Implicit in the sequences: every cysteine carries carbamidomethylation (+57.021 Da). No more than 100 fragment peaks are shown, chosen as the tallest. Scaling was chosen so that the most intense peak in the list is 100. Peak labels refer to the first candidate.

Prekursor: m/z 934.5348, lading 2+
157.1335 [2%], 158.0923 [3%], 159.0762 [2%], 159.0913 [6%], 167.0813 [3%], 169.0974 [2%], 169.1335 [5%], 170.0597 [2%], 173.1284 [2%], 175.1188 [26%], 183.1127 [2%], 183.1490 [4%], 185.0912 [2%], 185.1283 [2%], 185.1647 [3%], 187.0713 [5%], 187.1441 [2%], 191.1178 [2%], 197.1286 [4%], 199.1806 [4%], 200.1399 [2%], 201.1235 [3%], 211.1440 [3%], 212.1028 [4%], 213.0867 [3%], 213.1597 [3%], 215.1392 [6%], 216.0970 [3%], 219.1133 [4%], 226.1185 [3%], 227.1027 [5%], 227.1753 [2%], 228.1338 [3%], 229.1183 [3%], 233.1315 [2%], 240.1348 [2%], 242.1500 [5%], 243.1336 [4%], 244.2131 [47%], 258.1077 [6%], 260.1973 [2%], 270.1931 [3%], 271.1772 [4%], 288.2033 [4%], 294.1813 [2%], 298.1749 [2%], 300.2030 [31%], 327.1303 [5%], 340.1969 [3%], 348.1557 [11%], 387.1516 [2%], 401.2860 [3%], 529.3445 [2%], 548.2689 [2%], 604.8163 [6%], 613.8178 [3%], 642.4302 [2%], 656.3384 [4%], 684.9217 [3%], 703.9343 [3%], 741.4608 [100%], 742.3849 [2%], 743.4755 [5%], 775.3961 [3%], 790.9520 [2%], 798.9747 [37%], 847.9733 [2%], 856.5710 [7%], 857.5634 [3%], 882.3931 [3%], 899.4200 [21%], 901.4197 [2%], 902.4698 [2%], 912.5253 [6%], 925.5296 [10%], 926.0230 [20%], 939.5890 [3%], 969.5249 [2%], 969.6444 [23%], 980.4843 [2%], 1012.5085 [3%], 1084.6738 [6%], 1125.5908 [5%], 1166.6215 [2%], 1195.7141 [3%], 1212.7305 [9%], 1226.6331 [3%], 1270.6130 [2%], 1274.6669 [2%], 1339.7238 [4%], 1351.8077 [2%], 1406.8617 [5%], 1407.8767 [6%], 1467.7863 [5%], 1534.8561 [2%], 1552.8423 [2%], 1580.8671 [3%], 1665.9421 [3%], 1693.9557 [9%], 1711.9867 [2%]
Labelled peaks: 158.0923 -> y1-NH3 | 175.1188 -> y1 | 187.1441 -> int LT-CO | 197.1286 -> int LT-H2O | 199.1806 -> int IL-CO | 201.1235 -> int DL-CO | 215.1392 -> int LT | 227.1753 -> int IL | 229.1183 -> int DL | 242.1500 -> int LQ | 270.1931 -> y2-H2O | 271.1772 -> y2-NH3 | 288.2033 -> y2 | 387.1516 -> b4 | 401.2860 -> y3 | 529.3445 -> y4 | 604.8163 -> b11-H2O^2+ | 613.8178 -> b11^2+ | 642.4302 -> y5 | 656.3384 -> b6 | 684.9217 -> y11^2+ | 741.4608 -> y12^2+ | 743.4755 -> y6 | 798.9747 -> y13^2+ | 847.9733 -> y14-NH3^2+ | 856.5710 -> y7 | 882.3931 -> b8-NH3 | 899.4200 -> b8 | 925.5296 -> p-H2O^2+ | 926.0230 -> p-NH3^2+ | 969.6444 -> y8 | 1012.5085 -> b9 | 1084.6738 -> y9 | 1125.5908 -> b10 | 1195.7141 -> y10-NH3 | 1212.7305 -> y10 | 1226.6331 -> b11 | 1339.7238 -> b12 | 1351.8077 -> y11-NH3 | 1467.7863 -> b13 | 1580.8671 -> b14 | 1693.9557 -> b15 | 1711.9867 -> y14
Assignment: VGDDLRQDILTLQILR
Assignment confidence: 0.99
Lower-ranked matches: none close
Modifications: none
Formula: C81H142N24O26
Theoretical neutral mass: 1867.0527 Da
Error: +1.2 ppm
Intensity explained: 60%
Bond coverage: 14 of 15
From protein: phosphatidylinositol 3-kinase (EHI_095130, C4M4S6)
Measured neutral mass: 1867.055 Da
Residues whose order the peaks leave open: V1-G2

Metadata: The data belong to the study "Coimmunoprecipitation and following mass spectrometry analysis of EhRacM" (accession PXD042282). The sample material stems from Entamoeba histolytica HM-1:IMSS. Sample conditions: strain: HM-1:IMSS; material: trophozoites; genotype: empty vector (pEhEx-HA mock); treatment: DSP crosslinking; medium: BIS medium; extract: anti-HA co-immunoprecipitation eluate. Enzymatic digestion was performed using trypsin. For these measurements the instrument was Orbitrap Fusion Lumos.